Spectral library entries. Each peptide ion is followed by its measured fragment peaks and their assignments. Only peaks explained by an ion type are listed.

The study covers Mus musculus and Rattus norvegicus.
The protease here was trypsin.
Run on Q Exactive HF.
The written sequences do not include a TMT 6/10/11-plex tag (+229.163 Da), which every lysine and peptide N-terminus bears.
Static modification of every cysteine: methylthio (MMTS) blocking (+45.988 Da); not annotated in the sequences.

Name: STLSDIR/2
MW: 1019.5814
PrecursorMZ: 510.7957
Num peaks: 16
112.086 6 immonium R-NH3
158.091 10 y1-NH3
175.118 31 y1
201.122 2 int(LS)
230.169 21 cleaved tag
271.175 10 y2-NH3
288.201 100 y2
317.201 8 b1
390.252 4 a2
400.236 2 b2-H2O
418.247 10 b2
501.792 4 parent-H2O^2
531.332 5 b3
618.361 2 b4
715.375 2 b5-H2O
733.388 76 b5
Conf.: 0.85
Other possibilities: STLSDLR - 0.15

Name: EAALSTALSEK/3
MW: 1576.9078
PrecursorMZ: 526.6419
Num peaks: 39
143.080 1 int(AA)
145.096 1 int(TA-CO)
171.075 6 int(ST-H2O)
173.091 1 int(TA)
173.127 1 int(LS-CO)
183.112 2 int(LS-H2O)
189.086 2 int(ST)
199.070 1 int(SE-H2O)
201.122 2 int(LS)
217.081 2 int(SE)
230.169 48 cleaved tag
244.156 1 y2-H2O^2
287.672 1 y3-H2O^2
331.215 17 a1
353.216 1 y4^2
359.210 43 b1
359.245 2 y1-NH3
376.273 44 y1
402.253 11 a2
430.247 54 b2
473.289 16 a3
487.305 6 y2-H2O
501.284 100 b3
505.315 32 y2
574.337 6 y3-H2O
586.374 6 a4
592.347 85 y3
614.367 34 b4
673.404 2 a5
683.389 24 b5-H2O
687.422 2 y4-H2O
701.399 20 b5
705.430 23 y4
776.468 3 y5
784.436 31 b6-H2O
802.446 14 b6
845.484 2 a7
855.473 7 b7-H2O
873.483 24 b7
Conf.: 0.99